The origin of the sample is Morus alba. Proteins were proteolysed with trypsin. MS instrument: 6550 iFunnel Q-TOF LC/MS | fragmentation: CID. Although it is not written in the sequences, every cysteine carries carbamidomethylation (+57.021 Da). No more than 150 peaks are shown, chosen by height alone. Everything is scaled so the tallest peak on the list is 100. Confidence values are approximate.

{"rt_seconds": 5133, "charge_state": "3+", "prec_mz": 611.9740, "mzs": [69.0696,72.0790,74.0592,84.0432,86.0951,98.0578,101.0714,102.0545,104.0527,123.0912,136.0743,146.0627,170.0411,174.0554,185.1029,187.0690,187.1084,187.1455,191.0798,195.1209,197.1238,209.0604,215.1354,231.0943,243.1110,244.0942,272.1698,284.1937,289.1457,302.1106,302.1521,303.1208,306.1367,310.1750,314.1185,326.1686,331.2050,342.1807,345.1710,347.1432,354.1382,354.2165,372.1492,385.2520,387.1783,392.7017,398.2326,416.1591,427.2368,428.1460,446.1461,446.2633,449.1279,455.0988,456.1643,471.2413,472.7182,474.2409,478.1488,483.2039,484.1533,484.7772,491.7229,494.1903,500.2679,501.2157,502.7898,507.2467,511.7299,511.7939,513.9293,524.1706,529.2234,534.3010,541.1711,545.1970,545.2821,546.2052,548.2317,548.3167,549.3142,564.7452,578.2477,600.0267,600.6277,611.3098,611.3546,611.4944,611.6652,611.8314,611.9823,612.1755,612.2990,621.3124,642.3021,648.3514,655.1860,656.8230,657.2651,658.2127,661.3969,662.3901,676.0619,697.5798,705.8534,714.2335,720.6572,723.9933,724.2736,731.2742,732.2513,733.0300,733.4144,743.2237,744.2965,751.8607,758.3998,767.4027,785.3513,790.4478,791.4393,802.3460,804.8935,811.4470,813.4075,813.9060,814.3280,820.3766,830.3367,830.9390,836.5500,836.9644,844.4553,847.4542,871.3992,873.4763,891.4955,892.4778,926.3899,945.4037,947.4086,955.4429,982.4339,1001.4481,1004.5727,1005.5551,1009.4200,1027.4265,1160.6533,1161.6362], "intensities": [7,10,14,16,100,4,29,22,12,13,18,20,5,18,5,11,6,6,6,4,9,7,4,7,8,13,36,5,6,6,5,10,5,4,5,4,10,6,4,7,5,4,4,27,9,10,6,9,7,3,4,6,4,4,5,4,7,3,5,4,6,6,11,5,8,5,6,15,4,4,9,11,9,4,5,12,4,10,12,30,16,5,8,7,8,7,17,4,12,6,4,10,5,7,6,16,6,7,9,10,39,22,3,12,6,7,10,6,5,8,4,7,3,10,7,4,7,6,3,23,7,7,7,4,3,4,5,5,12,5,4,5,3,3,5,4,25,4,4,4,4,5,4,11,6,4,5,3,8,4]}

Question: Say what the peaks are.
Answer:
V immonium: 72.08
T immonium: 74.06
E-H2O immonium: 84.04
L/I immonium: 86.10
Q immonium: 101.07
E immonium: 102.05
M immonium: 104.05
Y immonium: 136.07
a1: 146.06
b1: 174.06
internal EG: 187.07
internal TE: 231.09
y2: 272.17
b2: 302.11
y5++: 331.21
internal QNE-H2O: 354.14
internal QNE: 372.15
y3: 385.25
b3: 416.16
y8++: 502.79
b4: 545.20
y4: 548.32
y5: 661.40
b6-NH3: 714.23
b6: 731.27
y13-NH3++: 758.40
y6: 790.45
b7: 830.34
y14++: 830.94
y7-H2O: 873.48
y7: 891.50
b8-NH3: 926.39
y8: 1004.57
b9-NH3: 1027.43
y10: 1160.65

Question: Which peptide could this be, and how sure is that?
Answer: (ac)-MQNEEGVITELYIPR 0.99